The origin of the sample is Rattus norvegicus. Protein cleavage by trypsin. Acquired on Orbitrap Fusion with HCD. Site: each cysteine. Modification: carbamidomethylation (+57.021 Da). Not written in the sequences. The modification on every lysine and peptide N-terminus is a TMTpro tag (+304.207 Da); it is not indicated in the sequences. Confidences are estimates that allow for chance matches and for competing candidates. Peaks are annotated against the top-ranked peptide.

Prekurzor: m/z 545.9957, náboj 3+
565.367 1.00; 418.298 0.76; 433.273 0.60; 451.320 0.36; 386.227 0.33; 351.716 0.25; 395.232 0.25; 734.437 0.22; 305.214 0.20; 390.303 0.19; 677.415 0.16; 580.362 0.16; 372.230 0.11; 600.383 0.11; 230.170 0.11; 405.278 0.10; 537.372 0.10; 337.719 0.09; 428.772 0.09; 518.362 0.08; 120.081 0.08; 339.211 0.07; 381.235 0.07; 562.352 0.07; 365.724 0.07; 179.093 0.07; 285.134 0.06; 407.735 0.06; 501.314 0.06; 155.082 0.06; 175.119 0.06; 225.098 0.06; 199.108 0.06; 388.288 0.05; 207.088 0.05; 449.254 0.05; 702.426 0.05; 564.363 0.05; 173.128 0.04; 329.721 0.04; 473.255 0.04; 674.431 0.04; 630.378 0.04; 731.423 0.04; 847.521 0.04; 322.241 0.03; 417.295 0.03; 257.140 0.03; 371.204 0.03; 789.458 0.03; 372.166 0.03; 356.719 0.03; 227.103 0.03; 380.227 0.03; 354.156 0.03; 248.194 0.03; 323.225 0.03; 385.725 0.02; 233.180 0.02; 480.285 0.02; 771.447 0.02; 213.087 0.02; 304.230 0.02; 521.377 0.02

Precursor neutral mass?
That works out to 1634.965 Da: (m/z − 1.00728) × 3.

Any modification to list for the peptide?
No.

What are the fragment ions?
* 451.32 = y1 +K
* 580.36 = y2 +E
* 677.42 = y3 +P
* 339.21 = y3++
* 734.44 = y4 +G
* 847.52 = y5 +L
* 418.30 = b1 +I
* 565.37 = b2 +F
* 702.43 = b3 +H
* 351.72 = b3++
* 789.46 = b4 +S
* 395.23 = b4++
* 480.29 = b6++ +LG
* 562.35 = y2-H2O
* 771.45 = b4-H2O
* 386.23 = b4-H2O++
* 390.30 = a1
* 537.37 = a2
* 674.43 = a3
* 155.08 = int(GP)
* 199.11 = int(PE-CO)
* 207.09 = int(HS-H2O)
* 225.10 = int(HS)
* 227.10 = int(PE)
* 257.14 = int(FH-CO)
* 285.13 = int(FH)
* 354.16 = int(FHS-H2O)
* 372.17 = int(FHS)
* 120.08 = imm F
* 305.21 = whole tag

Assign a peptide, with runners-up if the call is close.
IFHSLGPEK (confidence 99%)